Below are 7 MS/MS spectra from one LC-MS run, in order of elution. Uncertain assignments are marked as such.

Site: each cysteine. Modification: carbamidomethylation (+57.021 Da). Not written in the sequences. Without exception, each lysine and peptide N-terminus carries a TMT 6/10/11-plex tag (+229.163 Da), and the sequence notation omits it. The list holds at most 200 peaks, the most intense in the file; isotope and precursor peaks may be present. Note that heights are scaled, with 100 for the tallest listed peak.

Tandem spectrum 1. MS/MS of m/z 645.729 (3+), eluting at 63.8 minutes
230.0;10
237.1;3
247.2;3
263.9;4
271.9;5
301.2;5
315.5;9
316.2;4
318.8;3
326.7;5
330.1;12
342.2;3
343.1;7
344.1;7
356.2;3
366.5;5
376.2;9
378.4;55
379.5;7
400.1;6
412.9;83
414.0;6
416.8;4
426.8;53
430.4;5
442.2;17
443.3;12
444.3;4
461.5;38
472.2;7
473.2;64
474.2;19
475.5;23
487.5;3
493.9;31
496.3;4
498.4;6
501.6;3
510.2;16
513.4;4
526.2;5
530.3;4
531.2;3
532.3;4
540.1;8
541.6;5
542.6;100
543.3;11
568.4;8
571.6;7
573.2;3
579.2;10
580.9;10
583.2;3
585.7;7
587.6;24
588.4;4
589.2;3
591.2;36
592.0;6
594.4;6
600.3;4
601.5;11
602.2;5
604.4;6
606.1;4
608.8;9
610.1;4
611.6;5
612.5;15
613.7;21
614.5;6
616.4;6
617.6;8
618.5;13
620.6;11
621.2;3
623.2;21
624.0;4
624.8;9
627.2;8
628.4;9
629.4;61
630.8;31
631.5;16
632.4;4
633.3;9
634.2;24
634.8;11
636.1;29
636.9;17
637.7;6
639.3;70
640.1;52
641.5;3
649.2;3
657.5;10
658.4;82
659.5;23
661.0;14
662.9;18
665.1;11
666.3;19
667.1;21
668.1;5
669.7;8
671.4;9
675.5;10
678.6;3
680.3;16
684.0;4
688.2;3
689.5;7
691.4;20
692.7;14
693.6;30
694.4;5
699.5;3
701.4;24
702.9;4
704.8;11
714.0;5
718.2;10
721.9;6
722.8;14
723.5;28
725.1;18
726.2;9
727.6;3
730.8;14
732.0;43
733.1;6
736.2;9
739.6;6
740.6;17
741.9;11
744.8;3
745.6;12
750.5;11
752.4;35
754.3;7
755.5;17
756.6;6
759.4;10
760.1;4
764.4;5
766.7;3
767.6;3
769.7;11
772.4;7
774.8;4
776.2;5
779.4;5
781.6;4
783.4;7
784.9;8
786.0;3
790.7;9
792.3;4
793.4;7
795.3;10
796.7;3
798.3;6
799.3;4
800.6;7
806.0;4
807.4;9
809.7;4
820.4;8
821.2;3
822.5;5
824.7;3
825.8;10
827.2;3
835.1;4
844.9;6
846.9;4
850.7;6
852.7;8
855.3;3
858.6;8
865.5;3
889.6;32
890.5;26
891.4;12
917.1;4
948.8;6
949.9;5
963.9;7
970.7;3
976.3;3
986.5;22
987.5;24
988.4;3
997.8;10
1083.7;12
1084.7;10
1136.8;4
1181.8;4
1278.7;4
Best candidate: KAPPPPPTSMPK, probability 99%
Elemental formula: C81[13C]12H154N17[15N]3O21S | Neutral mass: 1934.165 Da
Labelled peaks: 376.2 is y1+, 378.4 is b3++, 426.8 is b4++, 473.2 is y2+, 474.2 is y2+ iso1, 475.5 is b5++, 493.9 is y7++, 542.6 is y8++, 587.6 is b1+, 588.4 is b1+ iso1, 591.2 is y9++, 604.4 is y3+, 623.2 is b8++, 639.3 is y10++, 658.4 is b2+, 659.5 is b2+ iso1, 691.4 is y4+, 732.0 is b10++, 755.5 is b3+, 756.6 is b3+ iso1, 852.7 is b4+, 889.6 is y6+, 986.5 is y7+, 1083.7 is y8+, 1084.7 is y8+ iso1

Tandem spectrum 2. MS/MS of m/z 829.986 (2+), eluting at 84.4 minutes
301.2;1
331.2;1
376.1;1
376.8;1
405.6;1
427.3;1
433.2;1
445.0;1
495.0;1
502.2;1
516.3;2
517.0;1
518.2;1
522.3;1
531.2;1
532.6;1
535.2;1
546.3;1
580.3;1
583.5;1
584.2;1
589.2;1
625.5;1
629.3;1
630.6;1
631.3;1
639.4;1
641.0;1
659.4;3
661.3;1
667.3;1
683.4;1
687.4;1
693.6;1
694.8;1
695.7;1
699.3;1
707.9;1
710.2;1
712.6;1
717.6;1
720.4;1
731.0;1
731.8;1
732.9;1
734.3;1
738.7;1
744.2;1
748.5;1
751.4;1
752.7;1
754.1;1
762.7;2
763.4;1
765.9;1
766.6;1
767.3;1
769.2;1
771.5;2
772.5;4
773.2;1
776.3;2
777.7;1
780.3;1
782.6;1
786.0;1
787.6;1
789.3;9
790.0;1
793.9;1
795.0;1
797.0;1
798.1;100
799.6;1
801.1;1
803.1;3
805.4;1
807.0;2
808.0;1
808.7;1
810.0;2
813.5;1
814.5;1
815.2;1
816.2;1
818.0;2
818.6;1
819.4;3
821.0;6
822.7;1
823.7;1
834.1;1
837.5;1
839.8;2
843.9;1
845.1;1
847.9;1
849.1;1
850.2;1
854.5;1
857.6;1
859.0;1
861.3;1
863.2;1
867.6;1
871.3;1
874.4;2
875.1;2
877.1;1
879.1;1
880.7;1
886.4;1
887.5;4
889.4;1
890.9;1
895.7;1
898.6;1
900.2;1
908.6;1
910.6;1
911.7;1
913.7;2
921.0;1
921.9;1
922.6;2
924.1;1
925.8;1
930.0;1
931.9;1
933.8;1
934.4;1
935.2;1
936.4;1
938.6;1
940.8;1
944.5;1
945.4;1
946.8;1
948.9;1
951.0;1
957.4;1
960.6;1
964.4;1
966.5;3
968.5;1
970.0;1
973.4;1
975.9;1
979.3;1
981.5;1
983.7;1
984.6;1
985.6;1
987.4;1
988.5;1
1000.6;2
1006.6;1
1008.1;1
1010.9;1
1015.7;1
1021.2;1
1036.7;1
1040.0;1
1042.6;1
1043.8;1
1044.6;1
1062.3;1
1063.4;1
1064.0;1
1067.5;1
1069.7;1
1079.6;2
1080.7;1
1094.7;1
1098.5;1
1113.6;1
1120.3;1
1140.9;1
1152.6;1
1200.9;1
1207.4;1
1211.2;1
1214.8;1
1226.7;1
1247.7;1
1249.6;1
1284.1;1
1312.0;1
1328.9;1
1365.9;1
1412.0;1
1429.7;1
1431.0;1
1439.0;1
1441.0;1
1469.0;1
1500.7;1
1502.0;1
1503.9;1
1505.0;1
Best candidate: TNTLLGHLM[Oxidation]GK, probability 90%
Elemental formula: C67[13C]8H129N17[15N]2O20S | Neutral mass: 1657.957 Da
Labelled peaks: 659.4 is b4+, 772.5 is b5+, 821.0 is p-H2O++, 887.5 is y6+, 966.5 is b7+, 1079.6 is b8+, 1080.7 is b8+ iso1

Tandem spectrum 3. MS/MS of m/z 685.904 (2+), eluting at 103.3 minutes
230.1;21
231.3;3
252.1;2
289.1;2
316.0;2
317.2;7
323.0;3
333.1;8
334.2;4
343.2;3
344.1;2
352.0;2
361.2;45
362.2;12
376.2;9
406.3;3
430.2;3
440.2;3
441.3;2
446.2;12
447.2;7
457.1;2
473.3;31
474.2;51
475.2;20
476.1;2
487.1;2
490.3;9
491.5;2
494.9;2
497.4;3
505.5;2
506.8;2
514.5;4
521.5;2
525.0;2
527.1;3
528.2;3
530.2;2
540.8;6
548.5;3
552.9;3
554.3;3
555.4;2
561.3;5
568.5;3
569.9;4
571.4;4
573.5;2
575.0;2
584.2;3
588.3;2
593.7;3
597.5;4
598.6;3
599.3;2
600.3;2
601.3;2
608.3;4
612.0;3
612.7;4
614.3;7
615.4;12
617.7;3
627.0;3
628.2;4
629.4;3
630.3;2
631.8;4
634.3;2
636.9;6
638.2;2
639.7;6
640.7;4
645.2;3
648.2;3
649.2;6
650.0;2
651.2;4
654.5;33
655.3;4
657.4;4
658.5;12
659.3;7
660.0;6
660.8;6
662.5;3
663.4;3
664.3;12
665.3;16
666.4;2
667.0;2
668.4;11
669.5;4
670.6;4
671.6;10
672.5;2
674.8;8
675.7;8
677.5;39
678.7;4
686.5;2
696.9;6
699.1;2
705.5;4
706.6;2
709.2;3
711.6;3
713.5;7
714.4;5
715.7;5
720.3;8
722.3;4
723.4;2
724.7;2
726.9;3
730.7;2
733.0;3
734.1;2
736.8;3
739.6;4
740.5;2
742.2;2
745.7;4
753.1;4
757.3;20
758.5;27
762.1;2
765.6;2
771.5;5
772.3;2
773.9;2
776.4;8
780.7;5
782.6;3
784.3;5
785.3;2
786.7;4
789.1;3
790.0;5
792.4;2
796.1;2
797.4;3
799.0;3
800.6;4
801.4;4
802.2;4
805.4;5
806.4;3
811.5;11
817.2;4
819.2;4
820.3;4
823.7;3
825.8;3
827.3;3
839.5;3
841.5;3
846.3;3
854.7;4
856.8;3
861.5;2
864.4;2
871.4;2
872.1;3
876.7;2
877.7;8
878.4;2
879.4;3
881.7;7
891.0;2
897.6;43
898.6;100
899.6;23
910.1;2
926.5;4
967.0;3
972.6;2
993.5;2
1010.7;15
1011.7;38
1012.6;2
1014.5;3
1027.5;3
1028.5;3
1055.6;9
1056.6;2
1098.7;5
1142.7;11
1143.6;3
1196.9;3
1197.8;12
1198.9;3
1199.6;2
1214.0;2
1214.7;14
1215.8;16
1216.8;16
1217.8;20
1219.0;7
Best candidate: MLPSVPATAVR, probability 75%; anything else, probability 25%
Neutral mass: 1369.793 Da
Labelled peaks: 333.1 is a1+, 361.2 is b1+, 362.2 is b1+ iso1, 446.2 is y4+, 474.2 is b2+, 475.2 is b2+ iso1, 614.3 is y6+, 658.5 is b4+, 757.3 is b5+, 897.6 is y9+, 1010.7 is y10+

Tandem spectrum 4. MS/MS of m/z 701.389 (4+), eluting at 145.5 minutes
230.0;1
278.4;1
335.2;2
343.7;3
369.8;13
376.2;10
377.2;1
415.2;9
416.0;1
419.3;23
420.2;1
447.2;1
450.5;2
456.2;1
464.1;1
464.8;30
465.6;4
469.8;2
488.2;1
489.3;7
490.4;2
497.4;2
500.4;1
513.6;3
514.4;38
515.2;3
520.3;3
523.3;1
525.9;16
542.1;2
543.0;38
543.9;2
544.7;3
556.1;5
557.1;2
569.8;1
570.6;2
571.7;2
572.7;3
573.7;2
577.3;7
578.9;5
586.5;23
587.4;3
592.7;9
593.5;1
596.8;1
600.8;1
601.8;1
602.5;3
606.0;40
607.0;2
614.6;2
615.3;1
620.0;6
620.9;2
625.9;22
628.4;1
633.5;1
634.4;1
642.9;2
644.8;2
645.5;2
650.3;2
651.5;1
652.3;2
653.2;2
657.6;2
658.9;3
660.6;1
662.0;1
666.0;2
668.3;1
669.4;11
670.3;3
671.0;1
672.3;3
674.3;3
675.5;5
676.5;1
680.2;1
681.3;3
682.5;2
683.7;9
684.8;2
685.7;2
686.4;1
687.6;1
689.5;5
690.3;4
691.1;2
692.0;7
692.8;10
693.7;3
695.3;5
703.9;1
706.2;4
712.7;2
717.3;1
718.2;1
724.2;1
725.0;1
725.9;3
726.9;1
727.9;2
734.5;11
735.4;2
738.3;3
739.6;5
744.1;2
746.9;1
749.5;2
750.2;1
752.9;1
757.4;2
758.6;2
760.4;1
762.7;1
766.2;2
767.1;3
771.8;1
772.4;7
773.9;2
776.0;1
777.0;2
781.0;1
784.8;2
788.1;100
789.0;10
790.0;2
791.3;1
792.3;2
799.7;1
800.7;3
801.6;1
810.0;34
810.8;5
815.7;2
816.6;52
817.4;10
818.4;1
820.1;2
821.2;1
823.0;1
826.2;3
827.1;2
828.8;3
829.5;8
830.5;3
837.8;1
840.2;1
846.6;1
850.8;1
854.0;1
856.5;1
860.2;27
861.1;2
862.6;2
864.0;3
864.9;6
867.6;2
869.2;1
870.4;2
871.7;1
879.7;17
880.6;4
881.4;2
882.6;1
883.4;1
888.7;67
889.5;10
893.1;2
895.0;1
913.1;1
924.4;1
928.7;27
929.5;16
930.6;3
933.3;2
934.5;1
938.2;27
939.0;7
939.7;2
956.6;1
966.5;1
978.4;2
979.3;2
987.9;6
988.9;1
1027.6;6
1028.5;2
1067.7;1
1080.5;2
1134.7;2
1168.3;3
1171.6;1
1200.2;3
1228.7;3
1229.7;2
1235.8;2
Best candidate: TPQICVVGSGPAGFYTAQHLLK, probability 99%
Elemental formula: C122[13C]8H206N30[15N]2O34S | Neutral mass: 2801.527 Da
Labelled peaks: 376.2 is y1+, 377.2 is y1+ iso1, 415.2 is b5++, 464.8 is b6++, 489.3 is y2+, 490.4 is y2+ iso1, 514.4 is b7++, 525.9 is y12+++, 543.0 is b8++, 586.5 is b9++, 592.7 is y15+++, 602.5 is y3+, 625.9 is y16+++, 669.4 is b4+, 670.3 is b4+ iso1, 788.1 is y12++, 816.6 is y13++, 829.5 is b5+, 830.5 is b5+ iso1, 860.2 is y14++, 867.6 is y5+, 879.7 is y15-H2O++, 888.7 is y15++, 928.7 is b6+, 929.5 is b6+ iso1, 938.2 is y16++, 1027.6 is b7+, 1028.5 is b7+ iso1, 1228.7 is b10+, 1229.7 is b10+ iso1

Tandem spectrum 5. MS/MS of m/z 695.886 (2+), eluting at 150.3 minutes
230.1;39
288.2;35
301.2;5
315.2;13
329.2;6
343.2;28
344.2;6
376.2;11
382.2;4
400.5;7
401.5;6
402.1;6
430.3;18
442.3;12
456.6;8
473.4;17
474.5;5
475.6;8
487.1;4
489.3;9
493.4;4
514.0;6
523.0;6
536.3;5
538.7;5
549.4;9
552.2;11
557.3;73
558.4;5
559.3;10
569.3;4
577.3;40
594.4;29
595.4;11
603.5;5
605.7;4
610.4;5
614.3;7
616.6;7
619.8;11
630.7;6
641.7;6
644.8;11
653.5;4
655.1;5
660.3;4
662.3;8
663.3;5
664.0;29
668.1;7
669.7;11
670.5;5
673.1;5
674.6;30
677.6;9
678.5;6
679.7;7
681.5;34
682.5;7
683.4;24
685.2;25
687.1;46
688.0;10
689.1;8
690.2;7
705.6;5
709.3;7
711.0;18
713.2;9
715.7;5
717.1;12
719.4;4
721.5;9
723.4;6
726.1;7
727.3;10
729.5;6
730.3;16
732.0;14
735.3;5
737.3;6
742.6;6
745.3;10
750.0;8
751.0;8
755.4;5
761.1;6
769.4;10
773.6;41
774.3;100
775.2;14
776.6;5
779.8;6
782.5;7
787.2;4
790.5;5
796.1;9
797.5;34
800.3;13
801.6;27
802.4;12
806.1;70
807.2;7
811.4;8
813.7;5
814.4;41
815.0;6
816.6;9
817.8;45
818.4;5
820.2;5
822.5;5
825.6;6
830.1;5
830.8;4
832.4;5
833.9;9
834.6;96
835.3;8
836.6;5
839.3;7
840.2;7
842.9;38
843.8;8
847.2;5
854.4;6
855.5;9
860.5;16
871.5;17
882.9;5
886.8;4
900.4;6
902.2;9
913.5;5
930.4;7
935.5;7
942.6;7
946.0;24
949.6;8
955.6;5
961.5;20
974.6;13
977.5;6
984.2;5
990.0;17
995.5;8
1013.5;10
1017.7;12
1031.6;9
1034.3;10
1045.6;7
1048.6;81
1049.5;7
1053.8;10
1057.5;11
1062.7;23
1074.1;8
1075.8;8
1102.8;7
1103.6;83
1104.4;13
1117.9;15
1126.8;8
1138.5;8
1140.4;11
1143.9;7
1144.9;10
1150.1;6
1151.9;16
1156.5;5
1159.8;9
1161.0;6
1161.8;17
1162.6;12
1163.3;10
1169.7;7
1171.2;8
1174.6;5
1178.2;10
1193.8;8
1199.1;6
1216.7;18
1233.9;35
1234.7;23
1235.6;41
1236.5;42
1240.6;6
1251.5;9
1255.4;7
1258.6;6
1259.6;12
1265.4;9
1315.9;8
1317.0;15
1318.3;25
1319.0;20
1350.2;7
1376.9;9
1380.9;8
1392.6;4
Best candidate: ISFPWNEIR, probability 98%
Elemental formula: C63[13C]4H100N15[15N]O16 | Neutral mass: 1389.757 Da
Labelled peaks: 288.2 is y2+, 315.2 is a1+, 343.2 is b1+, 430.3 is b2+, 549.4 is a3+, 559.3 is b3-H2O+, 577.3 is b3+, 687.1 is p-H2O++, 814.4 is y6+, 860.5 is b5+, 961.5 is y7+, 974.6 is b6+, 1048.6 is y8+, 1049.5 is y8+ iso1, 1103.6 is b7+, 1216.7 is b8+

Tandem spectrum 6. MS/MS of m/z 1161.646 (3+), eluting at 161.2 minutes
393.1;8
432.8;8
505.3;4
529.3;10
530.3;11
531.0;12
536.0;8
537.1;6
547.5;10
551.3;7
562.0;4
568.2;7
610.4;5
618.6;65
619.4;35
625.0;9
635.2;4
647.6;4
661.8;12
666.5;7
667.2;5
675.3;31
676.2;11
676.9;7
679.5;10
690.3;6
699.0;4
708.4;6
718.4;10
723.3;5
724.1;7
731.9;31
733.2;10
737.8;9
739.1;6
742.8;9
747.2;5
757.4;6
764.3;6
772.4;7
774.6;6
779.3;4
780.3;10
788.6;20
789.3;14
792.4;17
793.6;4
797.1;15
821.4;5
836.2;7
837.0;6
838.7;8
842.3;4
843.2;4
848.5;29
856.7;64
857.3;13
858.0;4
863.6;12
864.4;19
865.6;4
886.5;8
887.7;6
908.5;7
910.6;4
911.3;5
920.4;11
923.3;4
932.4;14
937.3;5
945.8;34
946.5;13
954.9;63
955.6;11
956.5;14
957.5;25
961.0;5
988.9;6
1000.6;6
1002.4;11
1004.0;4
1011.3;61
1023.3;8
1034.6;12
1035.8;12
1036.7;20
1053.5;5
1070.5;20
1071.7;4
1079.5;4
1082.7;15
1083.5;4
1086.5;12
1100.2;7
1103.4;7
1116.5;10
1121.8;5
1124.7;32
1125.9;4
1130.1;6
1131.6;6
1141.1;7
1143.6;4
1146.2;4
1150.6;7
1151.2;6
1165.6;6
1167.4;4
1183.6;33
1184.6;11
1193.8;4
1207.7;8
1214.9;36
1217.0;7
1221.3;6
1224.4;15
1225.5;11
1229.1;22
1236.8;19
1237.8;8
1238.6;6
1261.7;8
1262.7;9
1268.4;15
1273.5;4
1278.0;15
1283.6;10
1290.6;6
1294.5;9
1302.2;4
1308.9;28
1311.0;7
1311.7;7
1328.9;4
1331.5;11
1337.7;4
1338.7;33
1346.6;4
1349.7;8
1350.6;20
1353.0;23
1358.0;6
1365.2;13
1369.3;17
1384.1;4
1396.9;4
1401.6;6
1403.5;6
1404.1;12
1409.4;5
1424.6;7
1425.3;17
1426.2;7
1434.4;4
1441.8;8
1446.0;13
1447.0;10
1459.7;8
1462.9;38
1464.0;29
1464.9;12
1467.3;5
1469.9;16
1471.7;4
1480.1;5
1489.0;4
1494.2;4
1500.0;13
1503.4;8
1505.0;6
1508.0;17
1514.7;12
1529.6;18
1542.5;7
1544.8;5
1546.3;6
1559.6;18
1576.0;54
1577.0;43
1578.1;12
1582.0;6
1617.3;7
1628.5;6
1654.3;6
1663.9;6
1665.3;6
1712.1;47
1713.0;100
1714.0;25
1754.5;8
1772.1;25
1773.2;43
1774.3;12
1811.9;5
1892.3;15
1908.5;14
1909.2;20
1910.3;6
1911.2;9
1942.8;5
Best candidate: HIAQLAGNSDLILPVPAFNVINGGSHAGNK, probability 99%
Elemental formula: C150[13C]8H254N42[15N]2O44 | Neutral mass: 3481.916 Da
Labelled peaks: 536.0 is y9++, 547.5 is y3+, 551.3 is b3+, 618.6 is y4+, 675.3 is b11++, 679.5 is b4+, 731.9 is b12++, 792.4 is b5+, 793.6 is b5+ iso1, 856.7 is y15++, 863.6 is b6+, 886.5 is b15++, 954.9 is y17++, 956.5 is y8+, 1011.3 is y18++, 1034.6 is b8+, 1070.5 is y9+, 1071.7 is y9+ iso1, 1121.8 is b9+, 1183.6 is y10+, 1184.6 is y10+ iso1, 1236.8 is b10+, 1237.8 is b10+ iso1, 1349.7 is b11+, 1365.2 is b25++, 1396.9 is y12+, 1462.9 is b12+, 1464.0 is b12+ iso1, 1576.0 is b13+, 1577.0 is b13+ iso1, 1712.1 is y15+, 1772.1 is b15+

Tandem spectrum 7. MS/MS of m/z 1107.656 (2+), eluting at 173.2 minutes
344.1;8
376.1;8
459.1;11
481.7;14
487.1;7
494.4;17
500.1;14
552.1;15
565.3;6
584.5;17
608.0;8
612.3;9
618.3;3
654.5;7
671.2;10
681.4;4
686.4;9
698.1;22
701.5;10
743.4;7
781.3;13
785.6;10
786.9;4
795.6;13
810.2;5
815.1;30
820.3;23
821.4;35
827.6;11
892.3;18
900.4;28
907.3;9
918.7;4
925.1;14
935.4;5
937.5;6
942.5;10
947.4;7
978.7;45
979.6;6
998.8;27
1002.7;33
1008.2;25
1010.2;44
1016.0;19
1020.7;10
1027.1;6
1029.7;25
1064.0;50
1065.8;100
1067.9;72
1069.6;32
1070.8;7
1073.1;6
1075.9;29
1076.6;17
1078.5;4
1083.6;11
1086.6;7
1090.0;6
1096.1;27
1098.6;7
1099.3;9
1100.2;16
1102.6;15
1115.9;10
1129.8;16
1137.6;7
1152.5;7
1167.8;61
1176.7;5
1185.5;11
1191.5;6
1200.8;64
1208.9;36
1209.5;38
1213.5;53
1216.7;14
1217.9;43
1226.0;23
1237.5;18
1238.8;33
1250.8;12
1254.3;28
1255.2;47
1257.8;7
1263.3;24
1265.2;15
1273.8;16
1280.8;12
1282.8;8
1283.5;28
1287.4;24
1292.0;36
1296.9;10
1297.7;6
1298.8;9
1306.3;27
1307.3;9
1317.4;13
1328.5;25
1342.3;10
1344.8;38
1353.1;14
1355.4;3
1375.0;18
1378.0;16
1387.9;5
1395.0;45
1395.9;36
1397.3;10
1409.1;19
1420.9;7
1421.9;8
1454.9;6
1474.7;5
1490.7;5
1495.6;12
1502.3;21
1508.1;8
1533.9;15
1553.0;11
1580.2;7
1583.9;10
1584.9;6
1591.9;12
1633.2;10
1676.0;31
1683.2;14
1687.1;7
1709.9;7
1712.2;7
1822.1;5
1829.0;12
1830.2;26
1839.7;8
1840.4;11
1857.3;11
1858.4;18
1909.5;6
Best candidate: RPVVLFGPIADIAMEK, probability 90%
Elemental formula: C97[13C]8H174N22[15N]2O25S | Neutral mass: 2213.297 Da
Labelled peaks: 376.1 is y1+, 565.3 is b3-NH3+, 618.3 is y3-H2O+, 681.4 is b4+, 820.3 is y5+, 935.4 is y6+, 998.8 is b7+, 1098.6 is p-H2O++, 1102.6 is y8-NH3+, 1208.9 is b9+, 1216.7 is y9+, 1273.8 is y10+, 1395.0 is b11+, 1395.9 is b11+ iso1, 1420.9 is y11+, 1508.1 is b12+, 1533.9 is y12+, 1709.9 is b14+, 1822.1 is b15-NH3+, 1829.0 is y15+

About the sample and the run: Origin (species): Homo sapiens. The proteins underwent trypsin digestion. Mass spectrometer Orbitrap Fusion, fragmentation CID. Low-resolution MS/MS; allow 0.5 m/z on fragment masses.